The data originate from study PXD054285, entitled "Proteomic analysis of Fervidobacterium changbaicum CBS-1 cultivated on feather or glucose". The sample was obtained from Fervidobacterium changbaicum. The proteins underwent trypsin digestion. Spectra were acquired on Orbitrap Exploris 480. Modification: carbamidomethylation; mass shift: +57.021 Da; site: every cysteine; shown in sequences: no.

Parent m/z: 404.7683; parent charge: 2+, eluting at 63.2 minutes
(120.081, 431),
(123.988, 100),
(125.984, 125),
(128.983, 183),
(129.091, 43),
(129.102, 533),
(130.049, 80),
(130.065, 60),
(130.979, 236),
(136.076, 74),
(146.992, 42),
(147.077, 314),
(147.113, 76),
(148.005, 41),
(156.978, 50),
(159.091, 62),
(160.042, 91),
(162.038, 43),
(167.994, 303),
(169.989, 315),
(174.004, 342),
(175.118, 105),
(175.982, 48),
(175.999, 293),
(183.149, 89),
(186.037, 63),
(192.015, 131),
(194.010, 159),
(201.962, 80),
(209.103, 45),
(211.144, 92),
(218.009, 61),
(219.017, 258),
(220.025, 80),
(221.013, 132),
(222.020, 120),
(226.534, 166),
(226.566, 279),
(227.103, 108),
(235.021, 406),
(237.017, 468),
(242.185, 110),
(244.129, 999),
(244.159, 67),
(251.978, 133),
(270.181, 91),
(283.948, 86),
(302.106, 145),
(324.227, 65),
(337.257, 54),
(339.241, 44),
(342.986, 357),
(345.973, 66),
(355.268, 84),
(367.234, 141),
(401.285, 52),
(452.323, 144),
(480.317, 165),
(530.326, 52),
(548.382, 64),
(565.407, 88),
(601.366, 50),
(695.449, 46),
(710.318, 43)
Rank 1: LKLPLPQ, high
Molecular formula: C39H69N9O9 | Explained intensity: 22% | Backbone bonds with an ion: 6 of 6 | From protein: ABC transporter substrate-binding protein (CBS1_08840, A0AAE5XCU7) | Position in protein: 135-141 | Species: Fervidobacterium changbaicum | Peptide ends: one end was not made by the enzyme
Marked peaks: {"147.077": "y1", "244.129": "y2", "695.449": "y6", "242.185": "b2", "355.268": "b3", "452.323": "b4", "565.407": "b5", "130.049": "y1-NH3", "227.103": "y2-NH3", "337.257": "b3-H2O", "548.382": "b5-NH3", "324.227": "int(LPL)", "339.241": "int(KLP)"}